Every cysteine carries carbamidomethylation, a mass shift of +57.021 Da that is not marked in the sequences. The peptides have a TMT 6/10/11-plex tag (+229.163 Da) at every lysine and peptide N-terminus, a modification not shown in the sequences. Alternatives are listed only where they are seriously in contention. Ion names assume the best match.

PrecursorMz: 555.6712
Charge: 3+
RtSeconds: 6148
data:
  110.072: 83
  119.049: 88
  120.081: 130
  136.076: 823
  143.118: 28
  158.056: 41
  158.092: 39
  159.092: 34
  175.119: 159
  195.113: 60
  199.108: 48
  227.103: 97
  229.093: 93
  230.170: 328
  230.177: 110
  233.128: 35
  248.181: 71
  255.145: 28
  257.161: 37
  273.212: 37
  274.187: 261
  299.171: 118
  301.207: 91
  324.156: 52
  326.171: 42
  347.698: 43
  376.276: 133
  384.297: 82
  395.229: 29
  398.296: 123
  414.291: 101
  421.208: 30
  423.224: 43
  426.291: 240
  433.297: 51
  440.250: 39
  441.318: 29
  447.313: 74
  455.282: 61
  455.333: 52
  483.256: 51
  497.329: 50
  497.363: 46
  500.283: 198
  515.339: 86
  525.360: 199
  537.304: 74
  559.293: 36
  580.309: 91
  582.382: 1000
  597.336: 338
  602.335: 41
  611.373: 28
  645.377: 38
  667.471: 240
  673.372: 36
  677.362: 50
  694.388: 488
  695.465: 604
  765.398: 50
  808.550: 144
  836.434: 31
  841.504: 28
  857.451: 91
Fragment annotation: 175.119 = y1 +R, 274.187 = y2 +V, 500.283 = y4 +PE, 597.336 = y5 +P, 299.171 = y5++, 694.388 = y6 +P, 347.698 = y6++, 857.451 = y7 +Y, 426.291 = b2 +PV, 525.360 = b3 +V, 582.382 = b4 +G, 695.465 = b5 +I, 808.550 = b6 +I, 158.092 = y1-NH3, 257.161 = y2-NH3, 483.256 = y4-NH3, 580.309 = y5-NH3, 677.362 = y6-NH3, 398.296 = a2, 497.363 = a3, 667.471 = a5, 195.113 = int PP, 199.108 = int PE-CO, 227.103 = int PE, 324.156 = int PPE, 326.171 = int PEV, 421.208 = int PPPE, 423.224 = int PPEV, 136.076 = imm Y, 230.170 = whole tag
Candidate: PVVGIIYPPPEVR
How sure: secure, 99%
Other candidates: none in contention
Modified residues: only the fixed ones | Molecular formula: C77[13C]4H130N17[15N]O19 | Calculated mass: 1663.9864 Da | Precursor error: +3.2 ppm | Share of listed intensity explained: 75% | Bond coverage: 10 of 12 | Neutral mass: 1663.992 Da | Order not fixed by the main ion series: P1-V2, P10-E11

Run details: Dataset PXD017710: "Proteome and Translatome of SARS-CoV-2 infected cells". The sample was prepared from Homo sapiens. Experimental condition: run type: fraction series; material: cells; fraction: 6. Digestion: trypsin. Recorded with HCD fragmentation (instrument: Q Exactive HF).